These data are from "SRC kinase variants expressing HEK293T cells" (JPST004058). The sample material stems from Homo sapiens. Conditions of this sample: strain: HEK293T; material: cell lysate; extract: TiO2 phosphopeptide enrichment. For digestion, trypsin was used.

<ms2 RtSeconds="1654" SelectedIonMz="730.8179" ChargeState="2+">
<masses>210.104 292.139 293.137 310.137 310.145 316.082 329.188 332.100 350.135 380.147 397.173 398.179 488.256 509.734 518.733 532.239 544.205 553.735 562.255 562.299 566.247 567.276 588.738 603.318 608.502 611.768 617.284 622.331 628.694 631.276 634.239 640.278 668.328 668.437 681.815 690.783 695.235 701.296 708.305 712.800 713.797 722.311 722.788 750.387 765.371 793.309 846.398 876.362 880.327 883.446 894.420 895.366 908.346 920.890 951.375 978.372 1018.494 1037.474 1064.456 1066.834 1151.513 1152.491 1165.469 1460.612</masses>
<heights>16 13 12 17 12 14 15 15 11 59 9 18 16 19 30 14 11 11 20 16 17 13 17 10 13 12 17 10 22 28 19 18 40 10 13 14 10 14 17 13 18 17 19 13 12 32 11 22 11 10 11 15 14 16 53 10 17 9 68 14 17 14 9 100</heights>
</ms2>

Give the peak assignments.
- 310.137: y2 +QY
- 397.173: y3 +S
- 567.276: y5 +GL
- 668.328: y6 +T
- 1018.494: y10
- 793.309: b7
- 951.375: b9 +TG
- 1064.456: b10 +L
- 640.278: b12 2+ +SQ
- 380.147: y3-NH3
- 631.276: b12-H2O 2+
- 681.815: p-H3PO4 2+
- 722.311: p-NH3 2+

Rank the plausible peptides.
AY(+79.97)QHGGVTGLSQY
Chance of being right: 0.99
Other possibilities: n/a

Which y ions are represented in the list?
y2, y3, y5, y6 and y10.

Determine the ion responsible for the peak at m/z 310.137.
The m/z 310.137 peak is y2, meaning the last 2 residues (QY), charge 1+.

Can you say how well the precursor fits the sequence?
The theoretical value, m/z 730.8139, yields a relative error of +5.4 ppm.

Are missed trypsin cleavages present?
None were missed.